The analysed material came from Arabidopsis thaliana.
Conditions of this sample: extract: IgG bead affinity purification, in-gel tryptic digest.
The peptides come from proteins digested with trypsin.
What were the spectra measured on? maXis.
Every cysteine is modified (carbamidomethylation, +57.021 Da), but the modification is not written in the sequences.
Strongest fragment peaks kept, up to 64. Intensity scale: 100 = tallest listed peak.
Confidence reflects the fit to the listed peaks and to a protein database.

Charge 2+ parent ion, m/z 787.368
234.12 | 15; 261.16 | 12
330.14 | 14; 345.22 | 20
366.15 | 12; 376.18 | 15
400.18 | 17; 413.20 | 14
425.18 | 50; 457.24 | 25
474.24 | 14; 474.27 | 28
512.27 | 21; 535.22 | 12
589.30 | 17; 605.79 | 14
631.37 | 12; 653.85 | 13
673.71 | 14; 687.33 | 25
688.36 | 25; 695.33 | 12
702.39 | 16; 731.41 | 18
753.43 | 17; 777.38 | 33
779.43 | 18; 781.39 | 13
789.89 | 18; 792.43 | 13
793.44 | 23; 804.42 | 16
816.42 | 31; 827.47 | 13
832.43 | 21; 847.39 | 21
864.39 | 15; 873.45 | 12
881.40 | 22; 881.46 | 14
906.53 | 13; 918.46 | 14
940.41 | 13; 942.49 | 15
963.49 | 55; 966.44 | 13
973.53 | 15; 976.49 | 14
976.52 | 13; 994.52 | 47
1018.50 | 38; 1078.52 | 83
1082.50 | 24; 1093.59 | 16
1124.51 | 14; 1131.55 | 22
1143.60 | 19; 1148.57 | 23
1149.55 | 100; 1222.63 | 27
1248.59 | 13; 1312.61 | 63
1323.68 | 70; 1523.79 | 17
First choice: NFYAN[Deamidated]FQVDEIGR
Estimated confidence: 99%
Alternatives: n/a
Intensity explained: 36%; Bond coverage: 9 of 12
Explained peaks: a2 (234.12), y3 (345.22), b3 (425.18), y4-NH3 (457.24), y4 (474.27), y5 (589.30), y6 (688.36), y7 (816.42), y8 (963.49), y9 (1078.52), y10-H2O (1131.55), y10 (1149.55), y11 (1312.61)